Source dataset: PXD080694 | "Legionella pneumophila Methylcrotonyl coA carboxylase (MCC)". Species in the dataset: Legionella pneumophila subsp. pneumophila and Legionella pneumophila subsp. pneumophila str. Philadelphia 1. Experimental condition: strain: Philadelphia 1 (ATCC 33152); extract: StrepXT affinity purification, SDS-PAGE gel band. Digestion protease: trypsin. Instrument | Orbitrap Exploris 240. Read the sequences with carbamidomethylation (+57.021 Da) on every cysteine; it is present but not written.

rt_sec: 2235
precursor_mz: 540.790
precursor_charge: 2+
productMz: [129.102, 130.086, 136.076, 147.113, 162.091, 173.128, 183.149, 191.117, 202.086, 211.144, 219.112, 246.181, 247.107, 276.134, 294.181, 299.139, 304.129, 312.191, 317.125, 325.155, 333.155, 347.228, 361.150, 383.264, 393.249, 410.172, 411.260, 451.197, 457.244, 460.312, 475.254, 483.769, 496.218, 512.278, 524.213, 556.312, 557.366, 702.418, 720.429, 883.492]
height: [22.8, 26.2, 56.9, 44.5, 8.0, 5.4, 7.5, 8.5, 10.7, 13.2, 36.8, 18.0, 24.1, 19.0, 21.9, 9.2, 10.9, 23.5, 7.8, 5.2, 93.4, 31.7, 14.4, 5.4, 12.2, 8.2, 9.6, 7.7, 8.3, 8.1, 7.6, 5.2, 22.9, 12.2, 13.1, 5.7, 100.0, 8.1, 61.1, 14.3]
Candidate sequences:
#1 GGT[Dehydrated]YYPLTVK 90%
Modifications: dehydration on T3; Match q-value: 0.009; Organism: Legionella pneumophila; Measured neutral mass: 1079.565 Da; Order not shown by the fragments: none
Matched peaks:
129.102 y(1)-H2O
130.086 y(1)-NH3
136.076 immonium Y
147.113 y(1)
183.149 internal PL-CO
211.144 internal PL
219.112 internal T[Dehydrated]Y-CO
246.181 y(2)
247.107 internal T[Dehydrated]Y
294.181 internal PLT-H2O
304.129 internal GT[Dehydrated]Y
312.191 internal PLT
333.155 a(4)
347.228 y(3)
361.150 b(4)
410.172 internal T[Dehydrated]YY
411.260 internal PLTV
460.312 y(4)
475.254 y(8)-NH3^2
483.769 y(8)^2
496.218 a(5)
512.278 y(9)^2
524.213 b(5)
557.366 y(5)
702.418 y(6)-H2O
720.429 y(6)
883.492 y(7)